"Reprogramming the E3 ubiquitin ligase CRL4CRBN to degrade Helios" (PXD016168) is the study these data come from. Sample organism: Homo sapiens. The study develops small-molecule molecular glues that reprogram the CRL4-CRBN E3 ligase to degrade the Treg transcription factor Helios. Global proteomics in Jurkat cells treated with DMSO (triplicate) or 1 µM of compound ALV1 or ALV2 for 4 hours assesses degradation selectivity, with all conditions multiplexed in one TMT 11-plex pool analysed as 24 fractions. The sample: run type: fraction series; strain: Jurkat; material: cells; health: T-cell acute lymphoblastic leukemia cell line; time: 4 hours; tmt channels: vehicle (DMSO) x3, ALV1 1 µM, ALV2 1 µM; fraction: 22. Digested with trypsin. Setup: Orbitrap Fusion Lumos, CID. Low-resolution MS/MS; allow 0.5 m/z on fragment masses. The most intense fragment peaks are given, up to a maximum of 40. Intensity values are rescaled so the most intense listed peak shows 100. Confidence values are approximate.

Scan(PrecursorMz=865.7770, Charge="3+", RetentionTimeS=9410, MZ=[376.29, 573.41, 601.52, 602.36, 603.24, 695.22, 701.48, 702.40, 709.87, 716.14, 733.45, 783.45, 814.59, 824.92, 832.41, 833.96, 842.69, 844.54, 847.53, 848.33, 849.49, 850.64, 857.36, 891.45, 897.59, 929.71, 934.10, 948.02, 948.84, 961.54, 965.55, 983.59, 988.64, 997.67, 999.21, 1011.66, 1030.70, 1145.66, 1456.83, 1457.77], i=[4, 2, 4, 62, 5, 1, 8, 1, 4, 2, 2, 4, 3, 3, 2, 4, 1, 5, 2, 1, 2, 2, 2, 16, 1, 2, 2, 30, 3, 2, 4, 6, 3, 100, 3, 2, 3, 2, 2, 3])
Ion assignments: 376.29 y1 +K[+229.1629]; 602.36 y3 +PE; 701.48 y4 +V; 814.59 y5 +L; 1030.70 y7 +TD; 832.41 y13^2; 573.41 b8^2; 709.87 b11^2 +SGE; 783.45 b12^2 +F; 833.96 b13^2 +T; 891.45 b14^2 +D; 948.02 b15^2 +L; 997.67 b16^2 +V; 824.92 b13-H2O^2; 988.64 b16-H2O^2; 603.24 y3+i; 702.40 y4+i
Match: [+229.1629]-FHM[+15.9949]VDGNVSGEFTDLVPEK[+229.1629]
Estimated confidence: 99%
Next best: -
Formula: C110[13C]8H181N25[15N]2O36S; Theoretical neutral mass: 2594.3092 Da; Mass error: -0.0 ppm; Share of listed intensity explained: 83%; Organism: Homo sapiens; Neutral mass: 2594.309 Da